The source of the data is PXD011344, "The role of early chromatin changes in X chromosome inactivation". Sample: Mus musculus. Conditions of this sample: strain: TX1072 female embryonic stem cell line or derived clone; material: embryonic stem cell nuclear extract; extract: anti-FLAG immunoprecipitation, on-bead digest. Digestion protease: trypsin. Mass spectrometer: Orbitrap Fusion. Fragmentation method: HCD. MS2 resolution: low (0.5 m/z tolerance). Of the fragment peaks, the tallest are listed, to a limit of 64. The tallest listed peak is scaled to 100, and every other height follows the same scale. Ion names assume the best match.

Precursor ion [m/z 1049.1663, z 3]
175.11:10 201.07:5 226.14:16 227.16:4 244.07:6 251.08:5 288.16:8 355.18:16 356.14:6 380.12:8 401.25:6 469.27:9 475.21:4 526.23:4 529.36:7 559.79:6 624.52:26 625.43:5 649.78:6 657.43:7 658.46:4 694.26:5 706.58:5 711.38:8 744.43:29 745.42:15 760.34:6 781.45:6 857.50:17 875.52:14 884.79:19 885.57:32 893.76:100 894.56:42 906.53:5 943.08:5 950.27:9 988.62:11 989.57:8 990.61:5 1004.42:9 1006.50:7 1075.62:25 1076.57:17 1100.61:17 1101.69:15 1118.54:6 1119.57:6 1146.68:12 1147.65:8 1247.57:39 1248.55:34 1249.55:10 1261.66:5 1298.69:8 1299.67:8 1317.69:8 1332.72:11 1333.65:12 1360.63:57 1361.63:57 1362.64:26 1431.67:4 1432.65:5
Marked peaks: y1 +R 175.11 | y2 +I 288.16 | y3 +I 401.25 | y4 +Q 529.36 | y5 +Q 657.43 | y6 +S 744.43 | y7 +I 857.50 | y8 +M 988.62 | y9 +S 1075.62 | y10 +A 1146.68 | y12 +GN 1317.69 | y13 +N 1431.67 | y16^2 +PQE 893.76 | y17^2 +I 950.27 | b6 760.34 | b7 +D 875.52 | b8 +E 1004.42 | b9 +N 1118.54 | b9^2 559.79 | b10 +E 1247.57 | b10^2 624.52 | b11 +I 1360.63 | a11 1332.72 | y6 13C 745.42 | y8 13C 989.57 | y9 13C 1076.57 | y10 13C 1147.65 | b10 13C 1248.55 | b11 13C 1361.63
ID: DINRNFDENEIPQENGNASMISQQIIR, 0.99
Mods: none | Molecular formula: C130H209N41O48S | Intensity explained: 62% | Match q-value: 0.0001 | Protein match: Vasculin (Gpbp1, Q6NXH3) | Location: 342-368 | Neutral mass: 3144.477 Da | Residues the ladder does not order: D1-F6, P12-E14, G16-N17